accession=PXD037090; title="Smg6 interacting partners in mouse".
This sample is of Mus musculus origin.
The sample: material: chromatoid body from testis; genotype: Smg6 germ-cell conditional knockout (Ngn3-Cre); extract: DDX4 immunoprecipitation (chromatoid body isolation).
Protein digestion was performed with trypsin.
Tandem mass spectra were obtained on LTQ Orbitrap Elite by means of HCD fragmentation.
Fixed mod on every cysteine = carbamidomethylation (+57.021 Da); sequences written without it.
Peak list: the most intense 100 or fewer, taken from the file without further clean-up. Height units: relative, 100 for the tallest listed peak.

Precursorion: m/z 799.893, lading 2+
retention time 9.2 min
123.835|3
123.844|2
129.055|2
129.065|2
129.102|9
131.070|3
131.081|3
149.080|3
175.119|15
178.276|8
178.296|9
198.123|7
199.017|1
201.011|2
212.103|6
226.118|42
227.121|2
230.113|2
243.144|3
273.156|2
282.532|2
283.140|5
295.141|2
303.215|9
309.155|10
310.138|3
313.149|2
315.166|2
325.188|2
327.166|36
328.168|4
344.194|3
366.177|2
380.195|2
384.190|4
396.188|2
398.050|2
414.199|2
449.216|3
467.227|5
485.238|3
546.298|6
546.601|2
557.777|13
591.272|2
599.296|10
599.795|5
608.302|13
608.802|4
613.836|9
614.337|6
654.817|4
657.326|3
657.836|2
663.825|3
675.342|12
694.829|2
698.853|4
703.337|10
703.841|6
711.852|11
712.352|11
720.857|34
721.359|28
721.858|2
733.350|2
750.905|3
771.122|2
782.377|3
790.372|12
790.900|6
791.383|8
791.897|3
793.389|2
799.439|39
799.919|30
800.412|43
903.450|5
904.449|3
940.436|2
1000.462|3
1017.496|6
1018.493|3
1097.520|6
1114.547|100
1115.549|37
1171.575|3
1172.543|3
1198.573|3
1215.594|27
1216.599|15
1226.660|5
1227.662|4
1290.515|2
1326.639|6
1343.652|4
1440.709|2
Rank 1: ASPQTPNIDENEKR
Est. probability: 0.99
Formula: C65H107N21O26
Explained intensity: 66%
Measured neutral mass: 1597.771 Da
Residues the ladder does not order: A1-S2, N11-E12
Fragment assignments: 175.119 -> y1; 303.215 -> y2; 546.298 -> y4; 675.342 -> y5; 790.372 -> y6; 903.450 -> y7; 1017.496 -> y8; 1114.547 -> y9; 557.777 -> y9^2; 1215.594 -> y10; 608.302 -> y10^2; 1343.652 -> y11; 1440.709 -> y12; 720.857 -> y12^2; 384.190 -> b4; 485.238 -> b5; 657.326 -> y5-H2O; 1000.462 -> y8-NH3; 1097.520 -> y9-NH3; 1198.573 -> y10-NH3; 599.296 -> y10-H2O^2; 1326.639 -> y11-NH3; 663.825 -> y11-NH3^2; 711.852 -> y12-H2O^2; 366.177 -> b4-H2O; 467.227 -> b5-H2O; 131.081 -> a2; 198.123 -> internal PQ-CO; 212.103 -> internal PN; 226.118 -> internal PQ; 230.113 -> internal QT; 295.141 -> internal SPQ-H2O; 309.155 -> internal PQT-H2O; 313.149 -> internal SPQ; 325.188 -> internal PNI; 327.166 -> internal PQT; 414.199 -> internal SPQT; 227.121 -> internal PQ M+1; 328.168 -> internal PQT M+1; 599.795 -> y10-H2O^2 M+1; 608.802 -> y10^2 M+1; 712.352 -> y12-H2O^2 M+1; 721.359 -> y12^2 M+1; 721.858 -> y12^2 M+2; 904.449 -> y7 M+1; 1018.493 -> y8 M+1; 1115.549 -> y9 M+1; 1216.599 -> y10 M+1